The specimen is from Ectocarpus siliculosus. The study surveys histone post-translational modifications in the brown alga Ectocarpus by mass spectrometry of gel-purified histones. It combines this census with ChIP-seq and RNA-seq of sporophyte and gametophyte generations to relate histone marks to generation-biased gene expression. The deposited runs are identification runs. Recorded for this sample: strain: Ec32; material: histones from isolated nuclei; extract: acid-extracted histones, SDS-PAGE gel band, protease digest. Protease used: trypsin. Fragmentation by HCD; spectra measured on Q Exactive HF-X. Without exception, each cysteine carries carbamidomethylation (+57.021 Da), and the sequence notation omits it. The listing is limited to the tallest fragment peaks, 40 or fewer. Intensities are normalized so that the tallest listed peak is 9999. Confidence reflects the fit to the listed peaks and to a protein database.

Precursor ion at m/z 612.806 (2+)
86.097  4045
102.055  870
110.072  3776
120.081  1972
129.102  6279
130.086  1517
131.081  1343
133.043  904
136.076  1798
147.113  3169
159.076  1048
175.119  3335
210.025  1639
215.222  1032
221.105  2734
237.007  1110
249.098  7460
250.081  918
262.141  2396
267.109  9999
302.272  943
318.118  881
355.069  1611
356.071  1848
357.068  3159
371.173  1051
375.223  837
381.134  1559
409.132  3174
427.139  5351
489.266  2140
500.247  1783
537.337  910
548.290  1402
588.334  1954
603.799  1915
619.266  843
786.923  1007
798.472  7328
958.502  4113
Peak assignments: 86.097 is L/I immonium, 102.055 is a1, 110.072 is H immonium, 129.102 is y1-H2O, 130.086 is y1-NH3, 133.043 is C(cam) immonium, 147.113 is y1, 249.098 is b2-H2O, 262.141 is y2, 267.109 is b2, 371.173 is internal CPI, 375.223 is y3, 409.132 is b3-H2O, 427.139 is b3, 489.266 is y4, 537.337 is internal PIVNL, 548.290 is y9²⁺, 588.334 is y5, 603.799 is parent-H2O²⁺, 619.266 is b5-H2O, 798.472 is y7, 958.502 is y8
Best candidate: EHCPIVNLDK (prob. 99%)
Mods: only the fixed ones; Elemental formula: C52H85N15O17S; Theoretical neutral mass: 1223.5969 Da; Share of listed intensity explained: 71%; Bond coverage: 8 of 9; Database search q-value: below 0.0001; Protein: Large ribosomal subunit protein uL15/eL18 domain-containing protein (Esi_0032_0042, D7FX12); Position in protein: 68-77; Measured neutral mass: 1223.597 Da; Residues whose order the peaks leave open: P4-I5